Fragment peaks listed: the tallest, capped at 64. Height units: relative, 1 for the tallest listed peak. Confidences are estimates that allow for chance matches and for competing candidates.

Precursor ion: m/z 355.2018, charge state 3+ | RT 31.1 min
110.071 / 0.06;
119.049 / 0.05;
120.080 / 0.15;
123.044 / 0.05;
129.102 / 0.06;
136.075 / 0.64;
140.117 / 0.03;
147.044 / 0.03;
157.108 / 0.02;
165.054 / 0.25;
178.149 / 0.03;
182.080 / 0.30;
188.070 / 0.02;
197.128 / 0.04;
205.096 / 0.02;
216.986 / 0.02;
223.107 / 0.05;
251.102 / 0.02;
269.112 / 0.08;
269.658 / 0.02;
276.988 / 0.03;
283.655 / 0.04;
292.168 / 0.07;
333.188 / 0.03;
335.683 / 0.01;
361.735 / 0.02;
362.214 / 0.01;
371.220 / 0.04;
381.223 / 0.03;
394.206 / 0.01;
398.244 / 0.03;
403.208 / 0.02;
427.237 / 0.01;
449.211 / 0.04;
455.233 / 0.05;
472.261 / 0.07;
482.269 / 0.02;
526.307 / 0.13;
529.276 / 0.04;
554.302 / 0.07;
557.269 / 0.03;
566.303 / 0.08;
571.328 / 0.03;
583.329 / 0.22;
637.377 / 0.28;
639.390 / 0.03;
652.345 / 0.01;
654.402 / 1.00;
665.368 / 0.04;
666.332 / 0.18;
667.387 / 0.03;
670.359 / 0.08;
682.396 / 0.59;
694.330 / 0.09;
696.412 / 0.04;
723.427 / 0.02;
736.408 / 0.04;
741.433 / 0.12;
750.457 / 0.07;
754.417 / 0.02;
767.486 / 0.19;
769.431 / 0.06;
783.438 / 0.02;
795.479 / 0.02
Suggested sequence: KPRSNVISY
Chance of being right: 0.99
Molecular formula: C47H78N14O14; Calculated mass: 1062.5822 Da; Mass error: +1.3 ppm; Matched intensity: 58%; Cleavages seen: 4 of 8; Precursor neutral mass: 1062.584 Da; Residues whose order the peaks leave open: K1-N5
Explained peaks: y1 182.080 | y2 269.112 | b5 583.329 | b5^2+ 292.168 | b6 682.396 | b7 795.479 | b7^2+ 398.244 | y2-18 251.102 | b5-17 566.303 | b5-17^2+ 283.655 | b6-17 665.368 | b6-17^2+ 333.188 | a6 654.402 | a7 767.486 | int(PRSN) 455.233 | int(PRSNV) 554.302 | int(PRSNVI) 667.387 | imm. Y 136.075

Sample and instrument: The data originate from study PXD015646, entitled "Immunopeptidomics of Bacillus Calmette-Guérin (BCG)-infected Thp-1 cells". Recorded for this sample: organism: Homo sapiens infected with Mycobacterium bovis BCG; strain: THP-1; material: macrophage-like cells (PMA-differentiated); treatment: infection with BCG-GFP; extract: HLA class I-bound peptides (W6/32 immunoprecipitation); fraction: pooled odd HPLC fractions. The peptides were measured without protease digestion. The instrument was Orbitrap Fusion Lumos.